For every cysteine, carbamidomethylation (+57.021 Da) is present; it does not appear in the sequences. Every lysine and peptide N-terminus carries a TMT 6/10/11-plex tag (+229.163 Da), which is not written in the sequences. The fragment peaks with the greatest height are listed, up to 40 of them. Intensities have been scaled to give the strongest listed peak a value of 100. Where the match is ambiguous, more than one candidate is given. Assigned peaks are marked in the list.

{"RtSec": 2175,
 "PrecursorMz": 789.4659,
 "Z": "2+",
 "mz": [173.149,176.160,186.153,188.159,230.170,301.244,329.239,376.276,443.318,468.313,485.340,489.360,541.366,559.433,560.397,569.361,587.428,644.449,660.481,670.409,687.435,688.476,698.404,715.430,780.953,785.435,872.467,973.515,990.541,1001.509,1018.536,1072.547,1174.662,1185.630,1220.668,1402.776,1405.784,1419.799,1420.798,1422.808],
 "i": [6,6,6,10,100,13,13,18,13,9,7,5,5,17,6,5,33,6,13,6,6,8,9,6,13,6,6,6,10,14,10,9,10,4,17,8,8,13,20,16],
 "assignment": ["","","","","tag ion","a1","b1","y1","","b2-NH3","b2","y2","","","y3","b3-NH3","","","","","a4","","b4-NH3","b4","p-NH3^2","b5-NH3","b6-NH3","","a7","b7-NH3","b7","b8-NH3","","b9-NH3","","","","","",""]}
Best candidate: VRTESSEALK, 0.99
Elemental formula: C62[13C]8H122N16[15N]2O22
Calculated mass: 1576.9190 Da
Precursor mass error: -1.1 ppm
Backbone bonds with an ion: 6 of 9
Neutral mass: 1576.917 Da
Residues whose order the peaks leave open: T3-E4, S5-E7

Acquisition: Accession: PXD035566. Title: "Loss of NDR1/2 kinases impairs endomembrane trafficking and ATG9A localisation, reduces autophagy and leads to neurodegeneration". The sample comes from Mus musculus. The protease used was trypsin. The spectra come from Orbitrap Eclipse, and fragmentation was by HCD.